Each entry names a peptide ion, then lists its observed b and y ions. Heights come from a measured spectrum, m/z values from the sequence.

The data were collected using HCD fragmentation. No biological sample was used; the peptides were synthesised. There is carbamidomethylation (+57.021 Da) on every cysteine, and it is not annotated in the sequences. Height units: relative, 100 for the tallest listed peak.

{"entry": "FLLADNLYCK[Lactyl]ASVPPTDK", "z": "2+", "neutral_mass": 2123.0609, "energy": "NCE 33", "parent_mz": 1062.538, "msms": {"147.113": [3.5, "y1"], "261.160": [13.8, "b2"], "262.140": [2.2, "y2"], "363.187": [2.2, "y3"], "374.244": [4.1, "b3"], "445.281": [2.6, "b4"], "460.240": [12.2, "y4"], "557.293": [100.0, "y5"], "656.361": [2.3, "y6"], "674.351": [2.7, "b6"], "787.435": [2.4, "b7"], "814.430": [4.2, "y8"]}}

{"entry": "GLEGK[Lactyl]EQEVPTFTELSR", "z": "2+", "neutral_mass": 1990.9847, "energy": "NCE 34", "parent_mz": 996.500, "msms": {"171.113": [9.0, "b2"], "175.119": [15.2, "y1"], "262.151": [4.4, "y2"], "375.235": [6.7, "y3"], "504.278": [6.3, "y4"], "605.325": [9.2, "y5"], "752.394": [3.9, "y6"], "853.441": [4.8, "y7"], "950.494": [100.0, "y8"], "1049.563": [22.8, "y9"], "1178.605": [22.7, "y10"], "1306.664": [22.7, "y11"], "1435.706": [24.8, "y12"]}}

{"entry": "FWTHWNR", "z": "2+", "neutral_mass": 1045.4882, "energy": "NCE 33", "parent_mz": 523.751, "msms": {"175.119": [22.6, "y1"], "289.162": [10.6, "y2"], "306.654": [21.1, "y4^2+"], "334.155": [16.0, "b2"], "357.178": [18.7, "y5^2+"], "450.217": [14.1, "y6^2+"], "475.241": [39.0, "y3"], "612.300": [37.1, "y4"], "713.348": [100.0, "y5"], "899.427": [17.5, "y6"]}}

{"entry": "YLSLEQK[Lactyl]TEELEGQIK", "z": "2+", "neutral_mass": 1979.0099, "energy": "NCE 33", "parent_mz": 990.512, "msms": {"147.113": [30.5, "y1"], "260.197": [28.1, "y2"], "277.155": [71.7, "b2"], "364.187": [67.2, "b3"], "388.255": [8.6, "y3"], "445.277": [80.4, "y4"], "574.320": [41.0, "y5"], "687.404": [44.0, "y6"], "734.372": [9.9, "b6"], "816.446": [39.9, "y7"], "945.489": [41.5, "y8"], "1046.536": [100.0, "y9"], "1246.652": [53.7, "y10"], "1293.621": [11.7, "b10"], "1374.711": [30.0, "y11"], "1503.754": [37.2, "y12"], "1703.870": [18.3, "y14"]}}